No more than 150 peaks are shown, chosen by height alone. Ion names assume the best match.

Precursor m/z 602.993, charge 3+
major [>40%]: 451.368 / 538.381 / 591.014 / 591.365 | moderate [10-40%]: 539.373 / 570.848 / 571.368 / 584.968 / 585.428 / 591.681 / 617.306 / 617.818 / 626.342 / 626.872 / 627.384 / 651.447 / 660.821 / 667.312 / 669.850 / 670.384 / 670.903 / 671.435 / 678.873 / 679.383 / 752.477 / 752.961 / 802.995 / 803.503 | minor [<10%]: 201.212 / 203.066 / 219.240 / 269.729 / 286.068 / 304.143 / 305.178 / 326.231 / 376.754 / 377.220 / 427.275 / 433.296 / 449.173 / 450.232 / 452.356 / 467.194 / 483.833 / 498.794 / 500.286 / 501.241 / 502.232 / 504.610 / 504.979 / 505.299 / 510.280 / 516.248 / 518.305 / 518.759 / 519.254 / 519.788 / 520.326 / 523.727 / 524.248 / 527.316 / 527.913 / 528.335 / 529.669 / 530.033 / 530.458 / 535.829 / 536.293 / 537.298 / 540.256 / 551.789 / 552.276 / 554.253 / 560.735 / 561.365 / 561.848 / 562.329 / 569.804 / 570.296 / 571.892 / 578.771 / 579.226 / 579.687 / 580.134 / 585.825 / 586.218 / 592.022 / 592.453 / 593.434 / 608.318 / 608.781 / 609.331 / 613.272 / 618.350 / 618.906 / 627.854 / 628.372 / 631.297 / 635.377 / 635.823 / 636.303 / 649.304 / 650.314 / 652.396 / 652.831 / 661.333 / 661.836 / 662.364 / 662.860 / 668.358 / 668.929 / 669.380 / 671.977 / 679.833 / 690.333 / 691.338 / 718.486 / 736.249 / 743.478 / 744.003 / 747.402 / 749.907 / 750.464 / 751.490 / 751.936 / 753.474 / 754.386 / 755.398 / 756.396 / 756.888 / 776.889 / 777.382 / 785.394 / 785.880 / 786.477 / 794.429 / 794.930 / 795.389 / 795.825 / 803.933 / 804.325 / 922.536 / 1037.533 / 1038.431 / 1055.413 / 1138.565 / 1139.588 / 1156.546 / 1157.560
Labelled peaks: 203.066: b2, 326.231: y3²⁺, 376.754: y4²⁺, 433.296: y5²⁺, 449.173: b4-H2O, 467.194: b4, 483.833: y6²⁺, 527.316: y7²⁺, 561.848: y8-H2O²⁺, 562.329: y8-NH3²⁺, 570.848: y8²⁺, 627.384: y9²⁺, 649.304: b6-H2O, 650.314: b6-H2O iso1, 651.447: y3, 662.364: y10-NH3²⁺, 662.860: y10-NH3²⁺ iso1, 667.312: b6, 670.903: y10²⁺, 752.477: y4, 753.474: y4 iso1, 794.429: y12-NH3²⁺, 794.930: y12-NH3²⁺ iso1, 802.995: y12²⁺, 803.503: y12²⁺ iso1, 1037.533: b10-H2O, 1138.565: b11-H2O, 1156.546: b11, 1157.560: b11 iso1
Rank 1: DSTYSLSSTLTLSK(itraq8)
ID confidence: high
Not ruled out: none close
Molecular formula: C71[13C]7H131N18[15N]O29 | Intensity explained: 19% | Backbone bonds with an ion: 9 of 13 | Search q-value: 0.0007 | Residues the ladder does not order: D1-S2, T3-Y4, L12-K14

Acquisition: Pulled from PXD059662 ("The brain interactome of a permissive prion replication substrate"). Biological source: Mus musculus. Experimental condition: material: brain; treatment: in vivo formaldehyde crosslinking (transcardiac perfusion); extract: anti-PrP immunoprecipitation eluate (HuM-D18 Fab), tryptic peptides. Digestion: trypsin. Fragmentation was carried out by CID, with Orbitrap Fusion as the instrument.